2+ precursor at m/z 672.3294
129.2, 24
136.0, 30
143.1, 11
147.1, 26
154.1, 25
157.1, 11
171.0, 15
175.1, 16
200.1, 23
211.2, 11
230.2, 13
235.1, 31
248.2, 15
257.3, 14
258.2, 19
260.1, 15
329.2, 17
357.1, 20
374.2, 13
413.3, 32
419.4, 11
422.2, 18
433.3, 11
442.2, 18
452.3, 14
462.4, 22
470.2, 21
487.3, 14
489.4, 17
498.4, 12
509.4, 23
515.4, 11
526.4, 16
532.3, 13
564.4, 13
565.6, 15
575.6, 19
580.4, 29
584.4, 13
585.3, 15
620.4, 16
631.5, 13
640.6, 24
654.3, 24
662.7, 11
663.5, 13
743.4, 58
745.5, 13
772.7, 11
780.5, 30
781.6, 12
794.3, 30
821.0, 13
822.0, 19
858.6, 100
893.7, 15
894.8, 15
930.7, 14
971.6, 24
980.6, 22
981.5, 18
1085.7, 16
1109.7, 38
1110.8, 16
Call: SM[+15.9949]ESLYQQITK (99%)
Modifications: oxidation on M2
Elemental formula: C57H94N14O21S
Calculated monoisotopic mass: 1342.6439 Da
Protein's organism: Toxoplasma gondii
Residues the ladder does not order: S1-M2, Y6-Q7, Q8-I9
Assigned peaks: 147.1 [y1], 248.2 [y2], 489.4 [y4], 780.5 [y6], 893.7 [y7], 980.6 [y8], 1109.7 [y9], 235.1 [b2], 564.4 [b5], 129.2 [y1-H2O], 230.2 [y2-H2O], 663.5 [precursor-H2O++], 136.0 [imm Y], 781.6 [y6 iso1], 1110.8 [y9 iso1]

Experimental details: The sample was prepared from Toxoplasma gondii. Proteolysis: trypsin. Note that the instrument was Orbitrap Eclipse. Expect fragment mass errors of up to 0.5 m/z.